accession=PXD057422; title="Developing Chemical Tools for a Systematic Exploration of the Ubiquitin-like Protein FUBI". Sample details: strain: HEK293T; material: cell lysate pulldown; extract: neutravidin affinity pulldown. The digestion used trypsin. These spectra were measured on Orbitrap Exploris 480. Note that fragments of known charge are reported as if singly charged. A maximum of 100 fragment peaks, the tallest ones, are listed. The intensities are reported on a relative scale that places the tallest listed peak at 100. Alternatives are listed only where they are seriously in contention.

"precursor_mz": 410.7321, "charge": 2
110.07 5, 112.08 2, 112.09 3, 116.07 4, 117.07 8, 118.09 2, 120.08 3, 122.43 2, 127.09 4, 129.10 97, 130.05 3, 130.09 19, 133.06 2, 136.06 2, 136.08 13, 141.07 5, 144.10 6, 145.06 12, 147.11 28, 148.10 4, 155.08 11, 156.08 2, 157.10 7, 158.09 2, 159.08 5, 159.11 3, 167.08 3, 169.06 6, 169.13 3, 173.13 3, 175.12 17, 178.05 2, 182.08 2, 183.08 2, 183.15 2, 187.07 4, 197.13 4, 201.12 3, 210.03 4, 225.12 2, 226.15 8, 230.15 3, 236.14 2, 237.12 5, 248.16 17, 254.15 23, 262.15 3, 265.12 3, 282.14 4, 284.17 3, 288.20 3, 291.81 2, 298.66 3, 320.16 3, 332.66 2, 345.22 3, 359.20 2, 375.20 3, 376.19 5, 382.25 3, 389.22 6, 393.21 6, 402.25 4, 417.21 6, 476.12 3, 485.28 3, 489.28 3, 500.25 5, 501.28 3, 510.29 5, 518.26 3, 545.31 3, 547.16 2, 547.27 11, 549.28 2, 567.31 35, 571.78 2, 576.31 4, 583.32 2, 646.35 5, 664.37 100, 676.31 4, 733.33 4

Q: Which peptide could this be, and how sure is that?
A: VPGYKEK (85%); else none of these (15%)

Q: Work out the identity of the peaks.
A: 147.11 y1, 567.31 y4, 197.13 b2, 254.15 b3, 417.21 b4, 545.31 b5, 129.10 y1-H2O, 130.09 y1-NH3, 236.14 b3-H2O, 169.13 a2, 226.15 a3, 389.22 a4, 136.08 Y immonium

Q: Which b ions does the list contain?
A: b2, b3, b4 and b5.

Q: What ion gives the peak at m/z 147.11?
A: The identity of the m/z 147.11 peak is y1: the last residue (K), charge 1+.

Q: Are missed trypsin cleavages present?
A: 1, located after K5.

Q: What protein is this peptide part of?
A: Valine--tRNA ligase (VARS1, P26640), residues 503 to 509.